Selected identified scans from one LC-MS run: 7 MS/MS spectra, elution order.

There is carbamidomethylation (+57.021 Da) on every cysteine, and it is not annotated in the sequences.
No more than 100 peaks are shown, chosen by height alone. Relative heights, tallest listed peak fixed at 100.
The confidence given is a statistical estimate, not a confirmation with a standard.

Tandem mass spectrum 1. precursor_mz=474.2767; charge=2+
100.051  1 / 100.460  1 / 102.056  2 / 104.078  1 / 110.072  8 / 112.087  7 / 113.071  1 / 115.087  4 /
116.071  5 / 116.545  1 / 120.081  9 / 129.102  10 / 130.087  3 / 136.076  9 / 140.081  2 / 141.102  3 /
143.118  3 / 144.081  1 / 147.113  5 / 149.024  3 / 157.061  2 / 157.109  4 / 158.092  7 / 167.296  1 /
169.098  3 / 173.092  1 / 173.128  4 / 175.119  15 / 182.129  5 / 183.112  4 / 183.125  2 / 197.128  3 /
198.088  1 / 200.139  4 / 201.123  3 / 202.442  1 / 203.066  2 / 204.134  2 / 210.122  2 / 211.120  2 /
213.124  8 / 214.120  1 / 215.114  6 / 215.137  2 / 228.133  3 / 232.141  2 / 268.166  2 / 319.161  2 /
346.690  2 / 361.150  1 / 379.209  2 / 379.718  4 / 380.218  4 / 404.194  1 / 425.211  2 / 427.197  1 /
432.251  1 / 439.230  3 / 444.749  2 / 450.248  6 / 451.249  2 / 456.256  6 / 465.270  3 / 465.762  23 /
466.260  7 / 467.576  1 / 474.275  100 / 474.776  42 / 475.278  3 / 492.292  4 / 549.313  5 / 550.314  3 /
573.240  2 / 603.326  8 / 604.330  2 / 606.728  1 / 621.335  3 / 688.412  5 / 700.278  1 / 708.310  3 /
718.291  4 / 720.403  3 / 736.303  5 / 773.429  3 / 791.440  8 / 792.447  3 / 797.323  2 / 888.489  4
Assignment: RAVEFIGR (99%)
Chemical formula: C42H70N14O11
Ion assignments: precursor^2 = 474.28 | precursor^2 13C = 474.78 | precursor-NH3^2 = 465.76 | y(1) = 175.12 | Imm-F = 120.08 | b(5) = 603.33 | y(7) = 791.44 | precursor-NH3^2 13C = 466.26 | Imm-R-NH3 = 112.09 | y(1)-NH3 = 158.09 | b(4) = 456.26 | y(2)-NH3 = 215.11 | y(1)-H2O = 157.11 | y(4) = 492.29 | y(6) = 720.40 | y(7) 13C = 792.45 | y(5) = 621.34 | precursor^2 13C2 = 475.28 | b(4)-NH3 = 439.23 | precursor-H2O^2 = 465.27 | b(7) = 773.43 | y(2) = 232.14 | b(5) 13C = 604.33 | b(2)-NH3 = 211.12 | Imm-E = 102.06

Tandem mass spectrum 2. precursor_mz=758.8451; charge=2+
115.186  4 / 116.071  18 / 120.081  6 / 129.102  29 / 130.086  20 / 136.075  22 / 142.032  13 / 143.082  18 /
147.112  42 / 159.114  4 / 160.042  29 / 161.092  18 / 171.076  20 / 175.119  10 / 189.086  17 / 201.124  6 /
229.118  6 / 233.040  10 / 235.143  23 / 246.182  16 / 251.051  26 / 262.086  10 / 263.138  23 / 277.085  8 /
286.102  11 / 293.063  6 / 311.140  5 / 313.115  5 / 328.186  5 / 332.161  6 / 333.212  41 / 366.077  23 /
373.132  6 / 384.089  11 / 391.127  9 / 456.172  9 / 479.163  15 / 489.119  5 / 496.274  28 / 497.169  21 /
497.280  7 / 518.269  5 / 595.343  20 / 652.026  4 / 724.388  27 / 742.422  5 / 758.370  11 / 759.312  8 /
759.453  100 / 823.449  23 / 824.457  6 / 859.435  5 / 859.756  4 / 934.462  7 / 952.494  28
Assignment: STDNM(ox)EVEVYSVK (99%)
Chemical formula: C63H101N15O26S
Ion assignments: y(1) = 147.11 | y(3) = 333.21 | y(1)-H2O = 129.10 | y(8) = 952.49 | y(4) = 496.27 | y(6) = 724.39 | y(7) = 823.45 | internal-VY-CO = 235.14 | internal-VY = 263.14 | Imm-Y = 136.08 | y(5) = 595.34 | b(2)-H2O = 171.08 | y(1)-NH3 = 130.09 | a(2) = 161.09 | b(2) = 189.09 | y(2) = 246.18 | b(3)-H2O = 286.10 | internal-NM(ox) = 262.09 | internal-NM(ox)E = 391.13 | internal-M(ox)E = 277.09 | y(4) 13C = 497.28 | y(7) 13C = 824.46 | internal-EV-CO = 201.12 | internal-EV = 229.12 | internal-VEV = 328.19

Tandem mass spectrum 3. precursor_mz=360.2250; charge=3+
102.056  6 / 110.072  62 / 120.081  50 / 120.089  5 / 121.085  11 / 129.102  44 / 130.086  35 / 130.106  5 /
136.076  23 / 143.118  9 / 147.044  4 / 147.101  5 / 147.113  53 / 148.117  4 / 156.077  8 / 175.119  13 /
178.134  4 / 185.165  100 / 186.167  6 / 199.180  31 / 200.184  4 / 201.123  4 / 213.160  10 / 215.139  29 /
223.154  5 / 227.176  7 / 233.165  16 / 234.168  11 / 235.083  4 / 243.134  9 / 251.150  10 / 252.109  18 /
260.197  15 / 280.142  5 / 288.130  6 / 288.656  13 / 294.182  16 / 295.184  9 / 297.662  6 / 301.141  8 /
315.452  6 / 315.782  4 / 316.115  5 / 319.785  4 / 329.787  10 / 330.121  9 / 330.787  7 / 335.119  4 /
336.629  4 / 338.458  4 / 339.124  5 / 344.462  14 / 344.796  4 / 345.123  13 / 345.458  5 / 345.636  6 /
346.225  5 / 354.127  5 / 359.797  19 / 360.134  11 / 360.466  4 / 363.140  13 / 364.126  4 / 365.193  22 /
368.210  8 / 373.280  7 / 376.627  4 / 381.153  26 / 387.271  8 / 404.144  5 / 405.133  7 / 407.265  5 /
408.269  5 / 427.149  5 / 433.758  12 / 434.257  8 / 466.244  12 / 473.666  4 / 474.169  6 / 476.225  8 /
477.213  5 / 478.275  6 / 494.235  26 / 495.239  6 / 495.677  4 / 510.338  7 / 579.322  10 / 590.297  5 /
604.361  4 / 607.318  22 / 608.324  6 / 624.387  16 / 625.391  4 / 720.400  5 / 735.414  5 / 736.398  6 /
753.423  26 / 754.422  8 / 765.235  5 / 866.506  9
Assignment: VILENHILK (99%)
Chemical formula: C50H87N13O13
Ion assignments: a(2) = 185.17 | Imm-H = 110.07 | y(1) = 147.11 | y(1)-H2O = 129.10 | y(1)-NH3 = 130.09 | internal-ENH = 381.15 | internal-LENH = 494.24 | y(6) = 753.42 | internal-NHI = 365.19 | y(5) = 624.39 | y(2) = 260.20 | internal-ENH-H2O = 363.14 | y(7)^2 = 433.76 | b(2) = 213.16 | y(7) = 866.51 | y(6)-H2O^2 = 368.21 | y(7)^2 13C = 434.26 | y(6) 13C = 754.42 | y(3) = 373.28 | y(4) = 510.34 | a(2) 13C = 186.17 | internal-NHIL = 478.28 | y(6)-NH3 = 736.40 | Imm-E = 102.06 | internal-LENH 13C = 495.24 | y(1)-H2O 13C = 130.11 | y(6)-H2O = 735.41 | y(1) 13C = 148.12 | y(5) 13C = 625.39

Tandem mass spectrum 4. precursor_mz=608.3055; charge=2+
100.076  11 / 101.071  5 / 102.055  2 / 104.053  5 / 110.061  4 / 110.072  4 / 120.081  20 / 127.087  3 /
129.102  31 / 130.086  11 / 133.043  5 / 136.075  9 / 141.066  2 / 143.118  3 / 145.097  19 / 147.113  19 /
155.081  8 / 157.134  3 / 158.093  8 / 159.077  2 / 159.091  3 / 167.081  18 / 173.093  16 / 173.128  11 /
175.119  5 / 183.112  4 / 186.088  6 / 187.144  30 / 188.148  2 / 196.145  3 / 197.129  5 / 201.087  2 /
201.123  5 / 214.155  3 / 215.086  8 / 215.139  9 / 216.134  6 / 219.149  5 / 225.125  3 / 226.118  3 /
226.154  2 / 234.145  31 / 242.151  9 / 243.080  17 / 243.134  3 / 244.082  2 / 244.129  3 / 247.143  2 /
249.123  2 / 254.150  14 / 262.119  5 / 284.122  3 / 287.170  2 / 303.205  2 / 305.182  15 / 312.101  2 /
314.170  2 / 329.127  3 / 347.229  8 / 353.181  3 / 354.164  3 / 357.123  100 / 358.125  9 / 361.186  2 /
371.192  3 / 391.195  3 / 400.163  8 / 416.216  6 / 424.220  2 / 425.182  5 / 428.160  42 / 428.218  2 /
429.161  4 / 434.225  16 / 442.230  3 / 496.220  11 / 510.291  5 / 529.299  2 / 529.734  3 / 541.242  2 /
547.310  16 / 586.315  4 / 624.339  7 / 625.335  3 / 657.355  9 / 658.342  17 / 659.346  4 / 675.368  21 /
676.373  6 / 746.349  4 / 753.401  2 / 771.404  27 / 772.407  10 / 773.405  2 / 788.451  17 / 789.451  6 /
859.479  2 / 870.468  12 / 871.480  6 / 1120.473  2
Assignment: (pyro)-QMNAIQIEASK (99%)
Chemical formula: C51H86N14O18S
Ion assignments: b(3) = 357.12 | b(4) = 428.16 | y(2) = 234.15 | y(1)-H2O = 129.10 | y(6) = 675.37 | y(1) = 147.11 | y(6)-NH3 = 658.34 | b(2) = 243.08 | y(7) = 788.45 | y(5) = 547.31 | internal-EA-CO = 173.09 | y(4) = 434.23 | y(3) = 305.18 | y(1)-NH3 = 130.09 | b(3) 13C = 358.13 | y(6)-H2O = 657.36 | internal-IQ = 242.15 | internal-IE-CO = 215.14 | a(4) = 400.16 | a(2) = 215.09 | internal-NA-CO = 158.09 | internal-NA = 186.09 | y(2)-H2O = 216.13 | y(4)-H2O = 416.22 | y(7) 13C = 789.45 | y(6) 13C = 676.37 | Imm-M = 104.05 | Imm-Q = 101.07 | y(6)-NH3 13C = 659.35 | b(4) 13C = 429.16 | internal-IE = 243.13 | internal-IQ-CO = 214.16 | internal-QIEA = 442.23 | internal-IE-H2O = 225.13 | internal-QIE-H2O = 353.18 | a(3) = 329.13 | internal-QIE = 371.19 | Imm-E = 102.06 | b(2) 13C = 244.08 | internal-IEA = 314.17 | internal-AS = 159.08 | internal-EA = 201.09 | y(3)-H2O = 287.17 | internal-AS-H2O = 141.07 | b(5) = 541.24 | y(5)-H2O = 529.30

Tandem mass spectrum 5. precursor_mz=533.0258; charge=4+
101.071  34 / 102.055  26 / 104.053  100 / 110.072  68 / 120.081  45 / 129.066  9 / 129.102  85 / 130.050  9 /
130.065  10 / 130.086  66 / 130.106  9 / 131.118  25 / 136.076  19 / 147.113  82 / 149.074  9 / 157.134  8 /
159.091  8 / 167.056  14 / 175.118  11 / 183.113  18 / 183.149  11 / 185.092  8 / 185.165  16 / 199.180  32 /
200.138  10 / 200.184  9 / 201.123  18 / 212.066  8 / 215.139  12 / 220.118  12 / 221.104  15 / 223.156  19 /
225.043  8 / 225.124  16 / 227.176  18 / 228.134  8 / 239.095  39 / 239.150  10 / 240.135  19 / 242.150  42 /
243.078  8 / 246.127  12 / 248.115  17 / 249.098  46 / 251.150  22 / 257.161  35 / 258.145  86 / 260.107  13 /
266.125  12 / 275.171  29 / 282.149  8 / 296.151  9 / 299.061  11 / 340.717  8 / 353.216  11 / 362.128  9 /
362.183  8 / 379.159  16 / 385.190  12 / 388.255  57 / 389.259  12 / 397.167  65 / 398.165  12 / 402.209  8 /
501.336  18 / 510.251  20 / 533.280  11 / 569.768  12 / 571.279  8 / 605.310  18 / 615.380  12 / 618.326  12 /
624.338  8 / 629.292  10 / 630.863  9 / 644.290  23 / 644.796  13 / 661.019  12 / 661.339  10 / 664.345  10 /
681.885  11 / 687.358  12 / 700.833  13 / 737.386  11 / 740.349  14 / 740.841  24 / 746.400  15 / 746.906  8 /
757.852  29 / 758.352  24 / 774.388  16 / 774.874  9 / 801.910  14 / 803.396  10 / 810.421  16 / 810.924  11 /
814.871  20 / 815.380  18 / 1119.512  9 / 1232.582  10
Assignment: MQHIEETFRDINNLLQK (99%)
Chemical formula: C92H149N27O29S
Ion assignments: Imm-M = 104.05 | y(2)-NH3 = 258.15 | y(1)-H2O = 129.10 | y(1) = 147.11 | Imm-H = 110.07 | y(1)-NH3 = 130.09 | b(3) = 397.17 | y(3) = 388.26 | Imm-F = 120.08 | internal-LQ = 242.15 | y(2)-H2O = 257.16 | Imm-Q = 101.07 | internal-LL-CO = 199.18 | b(12)^2 = 757.85 | y(2) = 275.17 | Imm-E = 102.06 | b(12)^2 13C = 758.35 | b(10)^2 = 644.29 | internal-HI = 251.15 | b(4) = 510.25 | b(13)^2 = 814.87 | internal-HI-CO = 223.16 | internal-LL = 227.18 | y(4) = 501.34 | y(13)^2 = 810.42 | b(3)-H2O = 379.16 | y(13)-NH3^2 = 801.91 | b(11)^2 = 700.83 | b(10)^2 13C = 644.80 | b(2) = 260.11 | y(3) 13C = 389.26 | internal-QH = 266.13 | y(5) = 615.38 | y(13)^2 13C = 810.92 | y(12)-NH3^2 = 737.39 | internal-IN-CO = 200.14 | y(10)^2 = 630.86 | internal-LL-CO 13C = 200.18 | b(2)-NH3 = 243.08 | internal-IN = 228.13

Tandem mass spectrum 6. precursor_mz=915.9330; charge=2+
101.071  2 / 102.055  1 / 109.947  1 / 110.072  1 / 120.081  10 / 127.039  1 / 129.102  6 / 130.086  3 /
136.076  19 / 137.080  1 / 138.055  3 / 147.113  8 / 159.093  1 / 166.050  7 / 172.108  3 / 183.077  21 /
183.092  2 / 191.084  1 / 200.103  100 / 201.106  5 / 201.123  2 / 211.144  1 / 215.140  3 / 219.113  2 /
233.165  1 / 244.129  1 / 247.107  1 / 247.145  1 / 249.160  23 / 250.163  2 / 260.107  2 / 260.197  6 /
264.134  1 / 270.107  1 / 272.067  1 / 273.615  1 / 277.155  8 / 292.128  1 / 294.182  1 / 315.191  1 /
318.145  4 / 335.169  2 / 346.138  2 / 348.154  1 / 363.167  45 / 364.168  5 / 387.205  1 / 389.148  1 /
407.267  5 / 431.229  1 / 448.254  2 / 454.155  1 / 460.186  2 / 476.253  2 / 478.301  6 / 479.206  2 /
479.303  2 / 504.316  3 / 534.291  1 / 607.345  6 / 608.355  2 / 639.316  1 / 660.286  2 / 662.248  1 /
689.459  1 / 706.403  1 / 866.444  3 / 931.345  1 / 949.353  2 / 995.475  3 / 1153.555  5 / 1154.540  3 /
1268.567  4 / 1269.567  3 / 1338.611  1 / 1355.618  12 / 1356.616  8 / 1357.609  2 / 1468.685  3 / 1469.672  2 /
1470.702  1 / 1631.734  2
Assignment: AQYISDGTECVEAFLK (99%)
Chemical formula: C80H123N19O28S
Ion assignments: b(2) = 200.10 | b(3) = 363.17 | internal-YI-CO = 249.16 | b(2)-NH3 = 183.08 | Imm-Y = 136.08 | y(12) = 1355.62 | Imm-F = 120.08 | y(12) 13C = 1356.62 | y(1) = 147.11 | internal-YI = 277.16 | y(1)-H2O = 129.10 | y(4) = 478.30 | y(2) = 260.20 | y(5) = 607.35 | b(3) 13C = 364.17 | b(2) 13C = 201.11 | y(10) = 1153.56 | y(3) = 407.27 | y(11) = 1268.57 | y(8) = 995.48 | y(13) = 1468.69 | a(2) = 172.11 | y(1)-NH3 = 130.09 | y(11) 13C = 1269.57 | y(7) = 866.44 | y(12) 13C2 = 1357.61 | Imm-Q = 101.07 | b(3)-NH3 = 346.14 | internal-IS = 201.12 | y(4) 13C = 479.30 | b(4) = 476.25 | a(3) = 335.17 | internal-YI-CO 13C = 250.16 | internal-CV = 260.11 | internal-CVEA = 460.19 | a(4) = 448.25 | internal-AF = 219.11 | internal-EAF = 348.15 | internal-QY-CO = 264.13 | internal-ECV = 389.15 | Imm-Y 13C = 137.08 | y(6) = 706.40 | internal-QY = 292.13 | Imm-E = 102.06

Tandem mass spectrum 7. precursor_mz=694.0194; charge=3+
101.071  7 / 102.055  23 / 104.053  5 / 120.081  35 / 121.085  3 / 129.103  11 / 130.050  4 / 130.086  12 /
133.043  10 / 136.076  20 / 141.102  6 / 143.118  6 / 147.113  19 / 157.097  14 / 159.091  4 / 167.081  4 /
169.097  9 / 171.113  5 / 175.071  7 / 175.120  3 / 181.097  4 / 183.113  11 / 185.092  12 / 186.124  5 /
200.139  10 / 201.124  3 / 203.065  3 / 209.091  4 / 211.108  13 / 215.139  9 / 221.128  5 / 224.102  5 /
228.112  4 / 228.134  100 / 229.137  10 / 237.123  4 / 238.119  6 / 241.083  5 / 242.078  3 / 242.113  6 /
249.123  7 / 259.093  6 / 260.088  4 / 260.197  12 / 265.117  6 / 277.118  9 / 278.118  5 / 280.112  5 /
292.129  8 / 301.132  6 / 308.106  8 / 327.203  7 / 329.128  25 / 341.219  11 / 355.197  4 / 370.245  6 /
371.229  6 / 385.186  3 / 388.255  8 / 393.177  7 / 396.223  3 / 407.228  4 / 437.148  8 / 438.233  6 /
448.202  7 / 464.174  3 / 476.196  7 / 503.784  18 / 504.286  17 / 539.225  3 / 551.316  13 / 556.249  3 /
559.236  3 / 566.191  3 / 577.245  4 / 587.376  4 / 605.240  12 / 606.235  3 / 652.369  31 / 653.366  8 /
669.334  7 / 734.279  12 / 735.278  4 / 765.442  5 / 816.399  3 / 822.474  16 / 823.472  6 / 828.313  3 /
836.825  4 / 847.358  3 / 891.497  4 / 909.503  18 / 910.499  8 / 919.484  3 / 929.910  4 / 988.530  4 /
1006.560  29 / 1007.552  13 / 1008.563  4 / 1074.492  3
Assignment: LNIPACFEEPSGITYQLK (99%)
Chemical formula: C94H146N22O29S
Ion assignments: b(2) = 228.13 | Imm-F = 120.08 | y(5) = 652.37 | y(9) = 1006.56 | internal-PAC = 329.13 | Imm-E = 102.06 | Imm-Y = 136.08 | y(1) = 147.11 | y(8) = 909.50 | y(9)^2 = 503.78 | y(9)^2 13C = 504.29 | y(7) = 822.47 | internal-PS-CO = 157.10 | b(2)-NH3 = 211.11 | y(4) = 551.32 | internal-PACFE = 605.24 | internal-PACFEE = 734.28 | y(1)-NH3 = 130.09 | internal-PS = 185.09 | y(2) = 260.20 | b(3) = 341.22 | y(1)-H2O = 129.10 | a(2) = 200.14 | b(2) 13C = 229.14 | Imm-C(cam) = 133.04 | internal-FE = 277.12 | internal-IT = 215.14 | internal-PA = 169.10 | y(8) 13C = 910.50 | y(3) = 388.26 | internal-CF = 308.11 | internal-CFE = 437.15 | internal-YQ = 292.13 | b(6) = 669.33 | internal-PACF = 476.20 | Imm-Q = 101.07 | internal-FE-CO = 249.12 | internal-TYQ = 393.18 | internal-PSG = 242.11 | y(7) 13C = 823.47 | internal-GI-CO = 143.12 | y(3)-H2O = 370.25 | y(3)-NH3 = 371.23 | internal-PA-CO = 141.10 | internal-EE = 259.09 | internal-TY = 265.12 | internal-EE-H2O = 241.08 | y(6) = 765.44 | internal-GI = 171.11 | internal-PSG-H2O = 224.10 | internal-CF-CO = 280.11 | internal-PSGI = 355.20 | internal-PS-H2O = 167.08 | y(8)-H2O = 891.50 | internal-TY-CO = 237.12 | internal-PACFEE 13C = 735.28 | b(7) = 816.40 | internal-CFEE = 566.19 | Imm-F 13C = 121.09 | internal-NIPA = 396.22 | b(9) = 1074.49

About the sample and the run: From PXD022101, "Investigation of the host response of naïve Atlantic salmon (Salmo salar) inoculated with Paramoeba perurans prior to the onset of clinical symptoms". Source species: Salmo salar. Experimental condition: material: blood serum. Proteolytic enzyme: trypsin. Recorded with HCD fragmentation (instrument: Q Exactive).